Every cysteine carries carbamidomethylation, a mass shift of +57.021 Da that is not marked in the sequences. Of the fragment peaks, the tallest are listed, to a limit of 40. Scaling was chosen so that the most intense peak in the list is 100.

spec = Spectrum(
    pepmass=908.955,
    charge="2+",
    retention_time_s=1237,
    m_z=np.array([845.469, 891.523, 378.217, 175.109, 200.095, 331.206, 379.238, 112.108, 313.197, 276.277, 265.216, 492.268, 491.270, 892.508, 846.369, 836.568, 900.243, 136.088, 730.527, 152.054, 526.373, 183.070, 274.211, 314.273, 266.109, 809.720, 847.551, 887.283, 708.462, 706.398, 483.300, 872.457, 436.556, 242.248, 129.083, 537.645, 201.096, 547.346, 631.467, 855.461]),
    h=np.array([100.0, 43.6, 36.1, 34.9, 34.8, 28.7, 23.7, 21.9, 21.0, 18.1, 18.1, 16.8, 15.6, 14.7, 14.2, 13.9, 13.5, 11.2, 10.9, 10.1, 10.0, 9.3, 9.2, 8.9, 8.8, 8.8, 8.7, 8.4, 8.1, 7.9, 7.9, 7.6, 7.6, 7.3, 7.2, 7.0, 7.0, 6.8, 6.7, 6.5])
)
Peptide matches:
1. AQLSTIESDEVTPDRR (low)
Fragment matches: y7 at 872.46 | b2 at 200.10 | b3 at 313.20 | y7-NH3 at 855.46 | b2-NH3 at 183.07 | b2 iso1 at 201.10

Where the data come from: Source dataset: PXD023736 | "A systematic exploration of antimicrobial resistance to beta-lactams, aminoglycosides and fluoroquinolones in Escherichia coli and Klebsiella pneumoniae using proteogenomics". The origin of the sample is Escherichia coli. Overnight Mueller-Hinton II broth cultures pelleted; lysis in deoxycholate buffer with heat and sonication, reduction, alkylation, acetone precipitation, trypsin digestion; nano-LC C18 90-min gradient, Orbitrap Fusion Lumos DDA, HCD with ion trap MS/MS. Conditions of this sample: material: cell pellet; medium: Mueller-Hinton II broth; time: overnight culture. The peptides result from digestion with trypsin. Spectra were acquired by HCD fragmentation; the instrument was Orbitrap Fusion Lumos.